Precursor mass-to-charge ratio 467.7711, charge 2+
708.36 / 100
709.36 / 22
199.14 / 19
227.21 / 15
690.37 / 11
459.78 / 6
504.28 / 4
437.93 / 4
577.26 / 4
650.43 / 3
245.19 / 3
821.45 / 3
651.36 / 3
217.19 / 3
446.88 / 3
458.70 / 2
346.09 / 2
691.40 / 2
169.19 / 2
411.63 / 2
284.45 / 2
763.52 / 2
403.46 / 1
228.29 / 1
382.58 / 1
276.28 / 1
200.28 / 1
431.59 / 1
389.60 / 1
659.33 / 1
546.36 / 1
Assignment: IIGFDTLR - 98%
Mods: none
Monoisotopic mass: 933.5284 Da
Bond coverage: 3 of 7
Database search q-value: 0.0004
Precursor neutral mass: 933.528 Da
Peaks accounted for: 708.36 [y6], 709.36 [y6 iso1], 199.14 [a2], 227.21 [b2], 690.37 [y6-H2O], 504.28 [y4], 821.45 [y7], 458.70 [parent-H2O++]

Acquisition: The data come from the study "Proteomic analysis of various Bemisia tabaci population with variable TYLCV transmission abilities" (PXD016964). The sample comes from Bemisia tabaci. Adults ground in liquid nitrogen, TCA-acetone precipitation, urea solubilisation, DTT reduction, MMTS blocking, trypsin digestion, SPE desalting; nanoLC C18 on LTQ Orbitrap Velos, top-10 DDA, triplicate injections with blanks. The sample: material: whole adult insects; medium: cotton seedlings. The proteins underwent trypsin digestion. Which instrument? LTQ Orbitrap Velos. The fragment scans are low resolution (about ±0.5 m/z).